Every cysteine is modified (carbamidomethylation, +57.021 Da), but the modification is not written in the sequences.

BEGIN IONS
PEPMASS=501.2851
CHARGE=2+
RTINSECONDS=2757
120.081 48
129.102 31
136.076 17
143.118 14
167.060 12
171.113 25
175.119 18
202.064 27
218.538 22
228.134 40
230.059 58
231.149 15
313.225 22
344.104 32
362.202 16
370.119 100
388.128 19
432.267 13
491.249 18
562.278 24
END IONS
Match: IGGLVAEQSK [99%]
Modified residues: none; Molecular formula: C43H76N12O15; Calculated mass: 1000.5553 Da; Explained intensity: 29%; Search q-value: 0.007; Neutral mass: 1000.556 Da
What each peak is: y(1)-H2O 129.102 | a(2) 143.118 | b(2) 171.113 | b(3) 228.134 | y(3) 362.202 | y(4) 491.249 | y(5) 562.278

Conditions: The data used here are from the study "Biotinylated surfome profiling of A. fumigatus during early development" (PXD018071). The biological source of the sample is Aspergillus fumigatus CEA10. Experimental condition: strain: CEA10; extract: SDS buffer extract. Protease used: trypsin. For these measurements the instrument was Q Exactive HF.